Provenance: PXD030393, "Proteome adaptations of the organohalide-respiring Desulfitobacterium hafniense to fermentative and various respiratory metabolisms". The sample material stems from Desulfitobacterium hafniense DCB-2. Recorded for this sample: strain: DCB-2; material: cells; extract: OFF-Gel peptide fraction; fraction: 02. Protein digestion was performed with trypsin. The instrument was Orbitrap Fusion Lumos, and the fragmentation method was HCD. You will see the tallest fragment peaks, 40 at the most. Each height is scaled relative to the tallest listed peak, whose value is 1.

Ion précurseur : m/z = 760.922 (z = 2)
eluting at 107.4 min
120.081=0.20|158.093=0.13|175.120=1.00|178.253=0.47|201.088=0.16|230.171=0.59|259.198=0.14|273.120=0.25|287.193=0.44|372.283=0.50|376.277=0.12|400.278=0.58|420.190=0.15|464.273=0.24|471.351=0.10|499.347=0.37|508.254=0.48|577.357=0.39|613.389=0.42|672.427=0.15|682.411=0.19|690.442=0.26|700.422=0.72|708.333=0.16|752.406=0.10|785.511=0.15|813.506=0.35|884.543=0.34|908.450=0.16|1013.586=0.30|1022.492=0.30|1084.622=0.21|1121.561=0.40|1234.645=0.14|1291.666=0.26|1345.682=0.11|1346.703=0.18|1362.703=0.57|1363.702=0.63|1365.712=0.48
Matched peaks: y1 = 175.120 | y4 = 508.254 | y6 = 708.333 | y8 = 908.450 | y9 = 1022.492 | y10 = 1121.561 | y11 = 1234.645 | b1 = 287.193 | b2 = 400.278 | b3 = 499.347 | b4 = 613.389 | b5 = 700.422 | b6 = 813.506 | b7 = 884.543 | b8 = 1013.586 | b9 = 1084.622 | y1-NH3 = 158.093 | y2-NH3 = 273.120 | y3-NH3 = 420.190 | b5-H2O = 682.411 | a1 = 259.198 | a2 = 372.283 | a3 = 471.351 | a5 = 672.427 | a6 = 785.511 | p-NH3(2+) = 752.406 | int AE = 201.088 | imm F = 120.081 | tag ion = 230.171
Proposed sequence: [TMT6plex]-GIVNSIAEAFDR (firm, 99%)
Mods: a TMT 6/10/11-plex tag on the N-terminus | Chemical formula: C64[13C]4H110N17[15N]O21 | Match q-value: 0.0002 | From protein: PHP domain protein (Dhaf_3099, B8G061) | Position in protein: 151-162 | Neutral mass: 1519.829 Da | Residues whose order the peaks leave open: F10-D11